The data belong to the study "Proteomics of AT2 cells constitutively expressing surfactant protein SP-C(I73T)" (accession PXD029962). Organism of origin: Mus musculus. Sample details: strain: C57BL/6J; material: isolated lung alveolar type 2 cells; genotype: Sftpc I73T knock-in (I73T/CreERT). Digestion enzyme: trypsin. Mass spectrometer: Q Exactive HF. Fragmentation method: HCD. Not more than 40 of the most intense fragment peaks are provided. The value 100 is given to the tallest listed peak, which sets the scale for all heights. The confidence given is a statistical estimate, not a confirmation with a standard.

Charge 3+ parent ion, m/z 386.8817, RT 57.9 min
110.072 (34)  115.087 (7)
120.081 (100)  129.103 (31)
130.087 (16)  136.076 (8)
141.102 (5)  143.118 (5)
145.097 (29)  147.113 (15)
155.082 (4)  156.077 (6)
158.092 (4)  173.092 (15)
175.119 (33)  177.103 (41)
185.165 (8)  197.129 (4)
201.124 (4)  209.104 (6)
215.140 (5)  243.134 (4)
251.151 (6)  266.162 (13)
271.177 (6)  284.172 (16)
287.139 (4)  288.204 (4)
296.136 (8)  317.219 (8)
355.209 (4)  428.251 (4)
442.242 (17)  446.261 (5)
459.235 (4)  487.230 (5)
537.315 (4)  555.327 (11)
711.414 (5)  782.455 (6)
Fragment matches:
m/z 120.081: imm. F
m/z 177.103: a2+
m/z 110.072: imm. H
m/z 129.103: y1-H2O+
m/z 145.097: internal TA-CO
m/z 442.242: y4+
m/z 284.172: y2+
m/z 130.087: y1-NH3+
m/z 147.113: y1+
m/z 173.092: internal TA
m/z 266.162: y2-H2O+
m/z 555.327: y5+
m/z 296.136: internal SAH
m/z 209.104: internal AH
m/z 782.455: y8+
m/z 711.414: y7+
m/z 487.230: b6-H2O+
m/z 355.209: y3+
m/z 201.124: internal LS
m/z 537.315: y5-H2O+
m/z 155.082: internal TA-H2O
First choice: GFTAAGVLSAHK
Confidence: 99%
PTMs: none
Explained intensity: 74%
Bonds covered: 7 of 11
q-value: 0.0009
Source protein: Pyrroline-5-carboxylate reductase 2 (Pycr2, Q922Q4)
Position in protein: 18-29
Observed mass: 1157.623 Da
Stretches of unproven order: G1-A4, G6-V7